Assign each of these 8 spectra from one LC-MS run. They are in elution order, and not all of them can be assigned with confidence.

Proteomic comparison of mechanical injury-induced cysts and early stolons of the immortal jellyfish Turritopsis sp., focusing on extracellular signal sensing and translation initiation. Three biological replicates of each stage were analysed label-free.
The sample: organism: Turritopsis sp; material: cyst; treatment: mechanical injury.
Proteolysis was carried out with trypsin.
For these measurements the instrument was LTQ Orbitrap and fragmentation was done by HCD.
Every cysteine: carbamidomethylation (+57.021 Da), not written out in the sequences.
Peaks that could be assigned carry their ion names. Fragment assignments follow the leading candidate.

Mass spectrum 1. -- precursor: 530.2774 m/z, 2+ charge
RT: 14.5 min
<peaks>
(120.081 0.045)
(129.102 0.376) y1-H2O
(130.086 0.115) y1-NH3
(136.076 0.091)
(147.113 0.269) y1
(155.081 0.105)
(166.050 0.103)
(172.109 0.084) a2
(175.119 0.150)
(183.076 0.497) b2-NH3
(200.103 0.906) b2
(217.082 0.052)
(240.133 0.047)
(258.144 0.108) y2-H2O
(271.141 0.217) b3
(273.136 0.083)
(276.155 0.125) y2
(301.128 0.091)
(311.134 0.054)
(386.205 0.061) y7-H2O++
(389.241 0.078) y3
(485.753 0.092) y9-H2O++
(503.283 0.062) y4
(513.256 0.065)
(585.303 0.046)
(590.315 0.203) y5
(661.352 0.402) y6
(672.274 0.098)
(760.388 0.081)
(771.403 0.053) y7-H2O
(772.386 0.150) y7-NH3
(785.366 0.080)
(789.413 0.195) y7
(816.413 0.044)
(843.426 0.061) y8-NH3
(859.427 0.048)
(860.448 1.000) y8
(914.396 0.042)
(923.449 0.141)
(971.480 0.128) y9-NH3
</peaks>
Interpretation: AQAQASNLEK
Confidence: secure, 99%
Runners-up: -
Calculated monoisotopic mass: 1058.5356 Da; Bond coverage: 8 of 9

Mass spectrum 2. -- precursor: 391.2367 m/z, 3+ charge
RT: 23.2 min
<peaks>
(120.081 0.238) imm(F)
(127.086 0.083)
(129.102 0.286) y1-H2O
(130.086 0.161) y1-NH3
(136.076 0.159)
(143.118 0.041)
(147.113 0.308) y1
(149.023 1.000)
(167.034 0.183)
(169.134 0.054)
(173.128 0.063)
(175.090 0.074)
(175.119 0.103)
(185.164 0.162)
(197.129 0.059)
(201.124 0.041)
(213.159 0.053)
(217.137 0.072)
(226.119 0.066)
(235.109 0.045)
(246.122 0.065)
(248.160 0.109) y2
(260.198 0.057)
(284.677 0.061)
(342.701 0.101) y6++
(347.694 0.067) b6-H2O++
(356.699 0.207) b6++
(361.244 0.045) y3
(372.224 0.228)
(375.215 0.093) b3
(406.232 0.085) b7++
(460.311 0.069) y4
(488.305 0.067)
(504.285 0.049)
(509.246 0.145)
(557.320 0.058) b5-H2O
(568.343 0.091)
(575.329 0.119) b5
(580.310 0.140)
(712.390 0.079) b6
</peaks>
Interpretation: RAFISHVITK
Confidence: secure, 98%
Runners-up: -
Calculated monoisotopic mass: 1170.6873 Da; Bond coverage: 7 of 9

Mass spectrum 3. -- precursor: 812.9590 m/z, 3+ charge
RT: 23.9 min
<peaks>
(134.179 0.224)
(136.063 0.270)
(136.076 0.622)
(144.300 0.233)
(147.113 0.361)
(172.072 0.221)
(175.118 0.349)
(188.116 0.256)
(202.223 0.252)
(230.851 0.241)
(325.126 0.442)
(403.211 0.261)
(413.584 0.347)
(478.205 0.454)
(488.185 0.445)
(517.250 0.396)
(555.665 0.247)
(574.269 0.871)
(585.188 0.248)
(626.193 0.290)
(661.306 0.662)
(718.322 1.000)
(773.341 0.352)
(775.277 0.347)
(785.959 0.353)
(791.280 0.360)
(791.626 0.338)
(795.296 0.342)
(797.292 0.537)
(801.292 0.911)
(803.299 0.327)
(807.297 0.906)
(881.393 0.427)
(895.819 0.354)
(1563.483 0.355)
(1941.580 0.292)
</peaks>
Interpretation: none found

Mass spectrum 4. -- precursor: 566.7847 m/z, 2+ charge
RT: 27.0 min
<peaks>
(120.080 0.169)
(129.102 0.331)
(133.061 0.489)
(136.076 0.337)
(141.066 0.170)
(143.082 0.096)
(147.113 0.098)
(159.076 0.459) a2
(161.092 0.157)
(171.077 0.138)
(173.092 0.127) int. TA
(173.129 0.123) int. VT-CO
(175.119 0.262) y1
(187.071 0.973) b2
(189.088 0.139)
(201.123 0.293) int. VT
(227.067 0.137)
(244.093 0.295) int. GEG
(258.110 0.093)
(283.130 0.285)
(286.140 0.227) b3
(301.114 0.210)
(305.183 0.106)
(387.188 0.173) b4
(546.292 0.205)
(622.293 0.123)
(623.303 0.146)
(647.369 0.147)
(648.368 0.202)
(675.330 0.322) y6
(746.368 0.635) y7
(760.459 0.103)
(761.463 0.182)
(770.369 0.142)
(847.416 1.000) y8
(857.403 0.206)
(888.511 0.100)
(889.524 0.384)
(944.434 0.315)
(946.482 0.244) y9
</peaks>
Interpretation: EGVTAGEGKER
Confidence: uncertain, 60%
Runners-up: -

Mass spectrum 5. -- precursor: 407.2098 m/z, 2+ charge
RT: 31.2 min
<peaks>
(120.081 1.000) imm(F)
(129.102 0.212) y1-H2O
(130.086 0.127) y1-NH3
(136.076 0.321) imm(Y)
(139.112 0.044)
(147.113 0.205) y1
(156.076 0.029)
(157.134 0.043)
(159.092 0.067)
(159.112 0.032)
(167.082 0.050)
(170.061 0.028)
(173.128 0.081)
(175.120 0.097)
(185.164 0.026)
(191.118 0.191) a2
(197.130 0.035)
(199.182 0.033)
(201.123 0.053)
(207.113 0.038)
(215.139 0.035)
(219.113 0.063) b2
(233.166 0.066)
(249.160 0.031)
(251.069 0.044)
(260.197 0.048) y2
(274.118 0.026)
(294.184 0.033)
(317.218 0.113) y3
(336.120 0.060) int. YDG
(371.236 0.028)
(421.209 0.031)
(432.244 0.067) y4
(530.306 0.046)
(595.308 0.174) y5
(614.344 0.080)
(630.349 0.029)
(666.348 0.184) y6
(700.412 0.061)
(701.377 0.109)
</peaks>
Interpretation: FAYDGLK
Confidence: secure, 98%
Runners-up: -
Calculated monoisotopic mass: 812.4069 Da; Bond coverage: 6 of 6

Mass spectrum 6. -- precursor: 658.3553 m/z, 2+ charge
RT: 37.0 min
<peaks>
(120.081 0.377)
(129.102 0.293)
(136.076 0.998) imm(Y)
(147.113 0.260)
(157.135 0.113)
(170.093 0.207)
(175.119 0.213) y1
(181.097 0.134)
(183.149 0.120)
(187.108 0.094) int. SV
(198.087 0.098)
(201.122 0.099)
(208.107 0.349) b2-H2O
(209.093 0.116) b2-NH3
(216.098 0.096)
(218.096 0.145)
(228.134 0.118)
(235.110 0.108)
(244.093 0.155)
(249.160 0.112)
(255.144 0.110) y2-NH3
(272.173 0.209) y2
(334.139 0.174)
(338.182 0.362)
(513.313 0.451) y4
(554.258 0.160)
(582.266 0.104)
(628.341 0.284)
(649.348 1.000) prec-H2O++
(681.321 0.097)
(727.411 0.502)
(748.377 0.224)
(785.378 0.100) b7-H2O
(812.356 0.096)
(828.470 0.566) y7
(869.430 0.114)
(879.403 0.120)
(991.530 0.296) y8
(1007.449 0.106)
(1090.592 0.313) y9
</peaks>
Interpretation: QPVYSVEQLPR
Confidence: probable, 95%
Runners-up: -
Calculated monoisotopic mass: 1314.6932 Da; Bond coverage: 6 of 10

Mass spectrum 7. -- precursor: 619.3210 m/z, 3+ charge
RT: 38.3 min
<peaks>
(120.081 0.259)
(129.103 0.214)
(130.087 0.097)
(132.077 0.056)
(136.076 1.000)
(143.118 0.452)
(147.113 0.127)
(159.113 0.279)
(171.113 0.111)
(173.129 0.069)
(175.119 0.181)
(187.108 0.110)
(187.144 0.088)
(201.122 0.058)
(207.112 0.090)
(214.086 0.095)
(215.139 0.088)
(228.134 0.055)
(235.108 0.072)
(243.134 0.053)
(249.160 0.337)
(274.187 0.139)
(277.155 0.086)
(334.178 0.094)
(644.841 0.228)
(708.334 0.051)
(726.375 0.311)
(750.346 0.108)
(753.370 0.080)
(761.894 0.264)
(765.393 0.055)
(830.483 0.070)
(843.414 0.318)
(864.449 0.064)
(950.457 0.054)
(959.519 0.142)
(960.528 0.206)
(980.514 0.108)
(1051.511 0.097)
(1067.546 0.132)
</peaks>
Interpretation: unidentified

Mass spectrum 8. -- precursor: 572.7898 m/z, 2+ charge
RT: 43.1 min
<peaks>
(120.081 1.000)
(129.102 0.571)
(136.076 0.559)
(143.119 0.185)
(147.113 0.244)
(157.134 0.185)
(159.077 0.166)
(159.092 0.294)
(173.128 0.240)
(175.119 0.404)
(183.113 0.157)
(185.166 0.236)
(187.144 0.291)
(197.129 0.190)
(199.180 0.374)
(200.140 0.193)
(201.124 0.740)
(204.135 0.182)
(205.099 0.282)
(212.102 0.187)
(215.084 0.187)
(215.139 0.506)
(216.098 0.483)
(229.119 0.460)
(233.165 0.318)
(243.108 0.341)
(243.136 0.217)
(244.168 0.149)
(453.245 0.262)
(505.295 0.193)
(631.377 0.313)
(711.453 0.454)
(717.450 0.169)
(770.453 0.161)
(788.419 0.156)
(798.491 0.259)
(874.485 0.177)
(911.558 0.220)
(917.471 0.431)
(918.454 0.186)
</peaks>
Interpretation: no peptide assigned